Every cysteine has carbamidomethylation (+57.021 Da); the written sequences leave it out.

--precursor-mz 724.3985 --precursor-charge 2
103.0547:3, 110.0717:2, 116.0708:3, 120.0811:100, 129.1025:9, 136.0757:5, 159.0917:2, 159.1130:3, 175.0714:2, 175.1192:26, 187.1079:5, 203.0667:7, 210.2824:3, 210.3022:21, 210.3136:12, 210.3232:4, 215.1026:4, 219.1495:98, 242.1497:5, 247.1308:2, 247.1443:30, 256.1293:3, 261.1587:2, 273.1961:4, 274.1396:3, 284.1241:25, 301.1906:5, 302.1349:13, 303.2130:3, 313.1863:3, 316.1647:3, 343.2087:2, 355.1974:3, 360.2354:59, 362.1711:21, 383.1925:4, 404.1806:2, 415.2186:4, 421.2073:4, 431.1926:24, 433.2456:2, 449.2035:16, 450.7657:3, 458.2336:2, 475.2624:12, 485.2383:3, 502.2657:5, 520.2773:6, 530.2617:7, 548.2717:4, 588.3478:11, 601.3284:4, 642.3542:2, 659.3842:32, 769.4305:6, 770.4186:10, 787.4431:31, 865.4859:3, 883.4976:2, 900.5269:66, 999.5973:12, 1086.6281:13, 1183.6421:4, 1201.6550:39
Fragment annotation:
ion	m/z
immonium F	120.0811
internal SV-28	159.1130
internal DS-28	175.0714
y1	175.1192
internal SV	187.1079
internal DS	203.0667
internal VD	215.1026
a2	219.1495
internal LQ	242.1497
b2	247.1443
internal VDS-18	284.1241
internal VDS	302.1349
y2	303.2130
internal LQA	313.1863
y3-17	343.2087
y3	360.2354
b3	362.1711
internal DSVL	415.2186
a4	421.2073
b4-18	431.1926
b4	449.2035
y8^2	450.7657
y4-17	458.2336
y4	475.2624
a5	520.2773
b5-18	530.2617
b5	548.2717
y5	588.3478
y11^2	601.3284
y6-17	642.3542
y6	659.3842
y7-18	769.4305
y7-17	770.4186
y7	787.4431
y8-17	883.4976
y8	900.5269
y9	999.5973
y10	1086.6281
y11-18	1183.6421
y11	1201.6550
Proposed peptide: FVDSVLQAIDGKR, 99%
Mods: none; Formula: C64H106N18O20; Theoretical neutral mass: 1446.7831 Da; Mass error: -0.4 ppm; Explained intensity: 87%; Measured neutral mass: 1446.782 Da; Order not shown by the fragments: F1-V2

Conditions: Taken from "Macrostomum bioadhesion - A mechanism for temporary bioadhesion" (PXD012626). Species: Macrostomum lignano. Sample details: strain: DV1. Digestion enzyme: trypsin. Fragment spectra were generated by HCD and measured on Q Exactive.